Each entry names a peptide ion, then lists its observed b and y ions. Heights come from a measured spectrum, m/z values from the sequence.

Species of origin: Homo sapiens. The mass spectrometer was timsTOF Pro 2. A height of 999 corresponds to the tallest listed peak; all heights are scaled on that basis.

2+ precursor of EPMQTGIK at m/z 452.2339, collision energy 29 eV
774.418	137 <y(7)>
677.365	837 <y(6)>
644.271	142 <b(6)>
546.325	563 <y(5)>
486.202	86 <b(4)>
418.266	999 <y(4)>
358.143	71 <b(3)>
317.218	425 <y(3)>
260.197	165 <y(2)>

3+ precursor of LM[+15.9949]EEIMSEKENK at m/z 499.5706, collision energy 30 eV
1107.535	219 <y(9)>
978.492	635 <y(8)>
865.408	343 <y(7)>
734.368	613 <y(6)>
692.310	999 <y(11)(2+)>
632.296	175 <b(5)>
618.792	627 <y(10)(2+)>
618.778	569 <b(10)(2+)>
554.271	576 <y(9)(2+)>
519.212	620 <b(4)>
518.293	635 <y(4)>
390.198	532 <y(3)>
261.127	270 <b(2)>

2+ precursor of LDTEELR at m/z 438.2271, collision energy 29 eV
762.363	999 <y(6)>
647.336	975 <y(5)>
546.288	428 <y(4)>
417.246	274 <y(3)>
288.203	624 <y(2)>

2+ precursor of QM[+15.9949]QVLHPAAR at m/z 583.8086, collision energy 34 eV
891.516	359 <y(8)>
763.457	604 <y(7)>
753.371	176 <b(6)>
664.389	633 <y(6)>
551.305	741 <y(5)>
503.228	104 <b(4)>
414.246	999 <y(4)>
404.160	29 <b(3)>
276.101	343 <b(2)>
246.156	160 <y(2)>

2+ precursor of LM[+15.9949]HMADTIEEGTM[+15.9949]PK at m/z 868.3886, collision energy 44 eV
1475.651	174 <y(13)>
1207.551	428 <y(11)>
1136.514	555 <y(10)>
1058.464	71 <b(9)>
1021.487	333 <y(9)>
929.422	476 <b(8)>
920.439	389 <y(8)>
816.338	420 <b(7)>
807.355	428 <y(7)>
715.290	579 <b(6)>
600.263	555 <b(5)>
529.226	824 <b(4)>
398.186	999 <b(3)>
391.201	634 <y(3)>
261.127	587 <b(2)>
244.166	690 <y(2)>

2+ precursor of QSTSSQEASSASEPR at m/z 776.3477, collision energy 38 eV
1336.598	476 <y(13)>
1235.550	452 <y(12)>
1148.518	420 <y(11)>
1061.486	452 <y(10)>
933.427	396 <y(9)>
906.380	753 <b(9)>
804.385	999 <y(8)>
748.311	460 <b(7)>
733.348	428 <y(7)>
646.315	690 <y(6)>
619.268	396 <b(6)>
559.283	904 <y(5)>
404.178	523 <b(4)>
272.172	380 <y(2)>

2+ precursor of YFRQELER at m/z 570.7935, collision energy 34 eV
966.468	451 <b(7)>
837.425	483 <b(6)>
724.341	999 <b(5)>
674.347	693 <y(5)>
546.288	564 <y(4)>
467.240	628 <b(3)>
417.246	685 <y(3)>